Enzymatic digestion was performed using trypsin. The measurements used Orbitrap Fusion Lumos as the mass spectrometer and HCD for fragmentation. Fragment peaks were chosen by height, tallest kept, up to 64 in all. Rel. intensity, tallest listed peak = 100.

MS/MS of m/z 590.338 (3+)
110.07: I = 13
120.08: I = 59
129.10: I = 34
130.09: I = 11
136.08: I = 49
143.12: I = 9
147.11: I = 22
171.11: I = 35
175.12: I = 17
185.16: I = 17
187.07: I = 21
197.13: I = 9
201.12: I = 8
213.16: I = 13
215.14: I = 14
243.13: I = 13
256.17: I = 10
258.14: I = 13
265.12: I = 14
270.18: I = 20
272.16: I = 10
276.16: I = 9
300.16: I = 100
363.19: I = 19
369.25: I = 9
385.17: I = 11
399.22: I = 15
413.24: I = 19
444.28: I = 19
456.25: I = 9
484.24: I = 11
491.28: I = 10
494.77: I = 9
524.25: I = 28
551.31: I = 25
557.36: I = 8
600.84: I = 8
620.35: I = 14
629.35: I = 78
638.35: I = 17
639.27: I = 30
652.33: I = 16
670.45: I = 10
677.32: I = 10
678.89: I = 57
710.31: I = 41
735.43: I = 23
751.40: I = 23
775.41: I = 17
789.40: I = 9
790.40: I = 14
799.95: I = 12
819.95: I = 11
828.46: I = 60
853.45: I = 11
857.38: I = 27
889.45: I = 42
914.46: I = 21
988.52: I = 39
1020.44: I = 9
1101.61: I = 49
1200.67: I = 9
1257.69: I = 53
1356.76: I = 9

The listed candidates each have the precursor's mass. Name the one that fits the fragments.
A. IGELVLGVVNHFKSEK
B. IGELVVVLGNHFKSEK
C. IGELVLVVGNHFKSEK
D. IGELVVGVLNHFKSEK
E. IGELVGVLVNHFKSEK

E. Matched b and y fragment ions: 19 for A, 17 for B, 17 for C, 19 for D and 23 for E.

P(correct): 0.99
Assigned peaks: 110.07 imm(H), 120.08 imm(F), 129.10 y_1-H2O, 130.09 y_1-NH3, 143.12 a_2, 147.11 y_1, 171.11 b_2, 185.16 int LV-CO, 187.07 int GE, 213.16 int LV, 215.14 int EL-CO, 243.13 int EL, 256.17 int VGV, 258.14 y_2-H2O, 270.18 int LVG, 272.16 a_3, 276.16 y_2, 300.16 b_3, 363.19 y_3, 369.25 int LVGV, 399.22 int GELV, 413.24 b_4, 491.28 y_4, 494.77 y_8++, 551.31 y_9++, 600.84 y_10++, 620.35 y_5-H2O, 629.35 y_11++, 638.35 y_5, 678.89 y_12++, 735.43 y_13++, 775.41 y_6, 799.95 y_14++, 819.95 y_15-NH3++, 828.46 y_15++, 889.45 y_7, 988.52 y_8, 1101.61 y_9, 1200.67 y_10, 1257.69 y_11, 1356.76 y_12